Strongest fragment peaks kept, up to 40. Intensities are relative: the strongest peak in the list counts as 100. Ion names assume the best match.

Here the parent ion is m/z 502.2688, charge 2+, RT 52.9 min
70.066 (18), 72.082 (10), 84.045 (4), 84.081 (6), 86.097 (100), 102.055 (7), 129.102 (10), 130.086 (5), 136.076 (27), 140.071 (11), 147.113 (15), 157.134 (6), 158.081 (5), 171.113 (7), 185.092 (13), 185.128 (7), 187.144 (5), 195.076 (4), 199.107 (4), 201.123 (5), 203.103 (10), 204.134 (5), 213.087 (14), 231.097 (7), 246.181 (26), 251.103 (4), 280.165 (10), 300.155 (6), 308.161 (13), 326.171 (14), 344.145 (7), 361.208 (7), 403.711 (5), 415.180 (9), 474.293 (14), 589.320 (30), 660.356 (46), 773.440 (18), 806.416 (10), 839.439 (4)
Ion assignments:
  147.113 y(1)
  246.181 y(2)
  361.208 y(3)
  474.293 y(4)
  589.320 y(5)
  660.356 y(6)
  773.440 y(7)
  231.097 b(2)
  129.102 y(1)-H2O
  130.086 y(1)-NH3
  213.087 b(2)-H2O
  326.171 b(3)-H2O
  102.055 a(1)
  203.103 a(2)
  157.134 LA-CO internal
  185.128 LA internal
  300.155 LAD internal
  344.145 DID internal
  415.180 ADID internal
  72.082 Imm-V
  84.045 Imm-E-H2O
  84.081 Imm-K-NH3
  86.097 Imm-L/I
Hits: {"ETLADIDVK": 0.99}
Mods: none | Elemental formula: C43H74N10O17 | Calculated monoisotopic mass: 1002.5233 Da | Share of listed intensity explained: 72% | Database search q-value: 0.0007

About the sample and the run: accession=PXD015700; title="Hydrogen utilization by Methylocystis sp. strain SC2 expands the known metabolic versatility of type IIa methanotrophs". Taxon: Methylocystis hydrogenophila. Experimental condition: strain: SC2; material: cells. The peptides result from digestion with trypsin. Spectrometer: Q Exactive.